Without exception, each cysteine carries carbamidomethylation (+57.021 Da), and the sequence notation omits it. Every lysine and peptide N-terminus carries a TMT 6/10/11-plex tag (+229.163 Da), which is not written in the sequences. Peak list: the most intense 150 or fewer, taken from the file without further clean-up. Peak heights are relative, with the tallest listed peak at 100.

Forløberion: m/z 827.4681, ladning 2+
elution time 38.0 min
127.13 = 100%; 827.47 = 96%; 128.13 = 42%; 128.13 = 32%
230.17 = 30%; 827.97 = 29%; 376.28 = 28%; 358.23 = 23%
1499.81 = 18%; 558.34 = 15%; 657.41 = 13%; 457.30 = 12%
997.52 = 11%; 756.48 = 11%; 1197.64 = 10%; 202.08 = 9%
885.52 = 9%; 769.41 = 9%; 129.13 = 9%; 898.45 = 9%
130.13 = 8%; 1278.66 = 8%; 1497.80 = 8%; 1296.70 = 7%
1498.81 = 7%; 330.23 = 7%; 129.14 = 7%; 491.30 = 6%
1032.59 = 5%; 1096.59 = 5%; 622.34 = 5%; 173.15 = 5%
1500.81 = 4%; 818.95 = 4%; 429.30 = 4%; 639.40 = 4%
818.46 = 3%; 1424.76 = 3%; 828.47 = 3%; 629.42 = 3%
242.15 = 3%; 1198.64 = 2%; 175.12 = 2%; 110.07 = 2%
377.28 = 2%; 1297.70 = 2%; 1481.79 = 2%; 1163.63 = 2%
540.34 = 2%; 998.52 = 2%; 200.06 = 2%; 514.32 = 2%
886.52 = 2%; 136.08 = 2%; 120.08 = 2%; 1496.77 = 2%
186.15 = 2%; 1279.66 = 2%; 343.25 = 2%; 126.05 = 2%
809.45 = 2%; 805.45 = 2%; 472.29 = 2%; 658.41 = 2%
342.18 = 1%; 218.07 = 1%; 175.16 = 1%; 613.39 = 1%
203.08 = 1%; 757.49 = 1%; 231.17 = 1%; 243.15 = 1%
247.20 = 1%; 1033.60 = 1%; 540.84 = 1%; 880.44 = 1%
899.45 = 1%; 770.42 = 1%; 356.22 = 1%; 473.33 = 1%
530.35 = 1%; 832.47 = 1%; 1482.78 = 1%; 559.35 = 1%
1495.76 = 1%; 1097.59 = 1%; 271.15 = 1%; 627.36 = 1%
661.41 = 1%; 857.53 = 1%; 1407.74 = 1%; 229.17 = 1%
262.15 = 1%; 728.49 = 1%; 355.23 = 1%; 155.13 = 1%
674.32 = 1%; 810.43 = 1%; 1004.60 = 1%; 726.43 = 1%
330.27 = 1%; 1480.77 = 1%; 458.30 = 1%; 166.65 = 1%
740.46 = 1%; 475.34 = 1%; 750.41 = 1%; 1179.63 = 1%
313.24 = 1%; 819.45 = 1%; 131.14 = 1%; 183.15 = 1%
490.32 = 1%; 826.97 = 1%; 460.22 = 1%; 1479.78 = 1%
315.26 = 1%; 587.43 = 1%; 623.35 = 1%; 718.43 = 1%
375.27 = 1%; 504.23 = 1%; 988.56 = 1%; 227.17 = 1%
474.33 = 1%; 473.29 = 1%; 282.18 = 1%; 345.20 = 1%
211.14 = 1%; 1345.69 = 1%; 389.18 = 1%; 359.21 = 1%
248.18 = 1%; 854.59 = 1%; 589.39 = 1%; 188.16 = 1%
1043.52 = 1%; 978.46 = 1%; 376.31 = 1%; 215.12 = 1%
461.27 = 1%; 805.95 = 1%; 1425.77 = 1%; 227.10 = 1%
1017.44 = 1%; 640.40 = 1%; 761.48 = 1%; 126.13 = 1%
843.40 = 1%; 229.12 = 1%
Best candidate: QVTVVEFMDK
Probability: 99%
Not ruled out: -
Modified residues: only the fixed ones | Precursor error: +0.2 ppm | Backbone bonds with an ion: 9 of 9 | Cleavage: one end was not made by the enzyme
Explained peaks: imm(F) 120.08; reporter ion 126.13; reporter ion 127.13; reporter ion 128.13; reporter ion 128.13; reporter ion 129.13; reporter ion 129.14; reporter ion 130.13; reporter ion 131.14; VE internal 229.12; intact tag 230.17; intact tag isotope 231.17; a1 330.23; b1 358.23; y1 376.28; y1 isotope 377.28; a2 429.30; b2 457.30; b2 isotope 458.30; y2-H2O 473.29; y2 491.30; a3 530.35; b3-H2O 540.34; b3 558.34; b3 isotope 559.35; y3 622.34; y3 isotope 623.35; a4 629.42; b4-H2O 639.40; b4 657.41; b4 isotope 658.41; a5 728.49; b5 756.48; y4 769.41; y4 isotope 770.42; prec-H2O++ 818.46; prec-NH3++ 818.95; prec-NH3++ isotope 819.45; prec++ 827.47; prec++ isotope 827.97; prec++ 2nd isotope 828.47; a6 857.53; y5-H2O 880.44; b6 885.52; b6 isotope 886.52; y5 898.45; y5 isotope 899.45; y6 997.52; y6 isotope 998.52; a7 1004.60; b7 1032.59; y7 1096.59; y7 isotope 1097.59; b8 1163.63; y8-H2O 1179.63; y8 1197.64; y8 isotope 1198.64; b9 1278.66; b9 isotope 1279.66; y9 1296.70; y9 isotope 1297.70

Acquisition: Species: Chryseobacterium sp. P567. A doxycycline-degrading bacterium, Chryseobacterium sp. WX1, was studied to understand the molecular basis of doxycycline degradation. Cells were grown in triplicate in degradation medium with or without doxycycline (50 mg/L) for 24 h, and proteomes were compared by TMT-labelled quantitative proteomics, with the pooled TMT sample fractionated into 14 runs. Protease: trypsin. Note that the data were acquired on Orbitrap Exploris 480 with HCD fragmentation.